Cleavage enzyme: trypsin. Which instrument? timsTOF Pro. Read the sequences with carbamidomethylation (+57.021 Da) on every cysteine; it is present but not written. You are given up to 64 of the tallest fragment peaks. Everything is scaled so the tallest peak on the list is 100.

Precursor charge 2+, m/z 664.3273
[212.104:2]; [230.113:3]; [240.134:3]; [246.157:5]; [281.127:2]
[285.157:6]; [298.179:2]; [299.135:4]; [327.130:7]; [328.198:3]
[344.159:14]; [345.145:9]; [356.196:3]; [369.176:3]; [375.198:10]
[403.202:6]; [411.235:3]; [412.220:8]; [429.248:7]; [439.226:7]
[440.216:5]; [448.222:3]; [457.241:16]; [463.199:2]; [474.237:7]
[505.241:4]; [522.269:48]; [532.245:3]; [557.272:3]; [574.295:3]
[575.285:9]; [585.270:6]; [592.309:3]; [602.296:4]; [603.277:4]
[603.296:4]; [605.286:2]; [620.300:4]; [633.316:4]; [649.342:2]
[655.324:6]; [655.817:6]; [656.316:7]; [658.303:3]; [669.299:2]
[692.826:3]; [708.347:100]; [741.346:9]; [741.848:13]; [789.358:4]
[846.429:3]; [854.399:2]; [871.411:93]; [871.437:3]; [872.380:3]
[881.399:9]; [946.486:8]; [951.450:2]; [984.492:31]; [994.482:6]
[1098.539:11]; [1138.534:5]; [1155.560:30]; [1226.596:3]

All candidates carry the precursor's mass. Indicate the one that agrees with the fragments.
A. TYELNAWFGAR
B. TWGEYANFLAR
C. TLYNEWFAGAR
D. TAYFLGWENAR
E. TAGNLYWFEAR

E: TAGNLYWFEAR. In terms of matched b and y ions, the counts are 2 for A, 2 for B, 2 for C, 3 for D and 13 for E.

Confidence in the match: 0.99
Fragment assignments: b3-H2O (212.104) | b3 (230.113) | y2 (246.157) | int. GNL (285.157) | b4-NH3 (327.130) | b4 (344.159) | int. AGNL (356.196) | y3 (375.198) | a5 (429.248) | b5-H2O (439.226) | b5-NH3 (440.216) | int. GNLY (448.222) | b5 (457.241) | int. WFE (463.199) | y4-NH3 (505.241) | y4 (522.269) | a6 (592.309) | b6-H2O (602.296) | b6-NH3 (603.277) | y10-NH3 2+ (605.286) | b6 (620.300) | p-H2O 2+ (655.324) | p-NH3 2+ (655.817) | p-NH3 2+ 13C (656.316) | y5 (708.347) | b7-NH3 (789.358) | y6 (871.411) | y7 (984.492) | y8 (1098.539) | y9-NH3 (1138.534) | y9 (1155.560) | y10 (1226.596)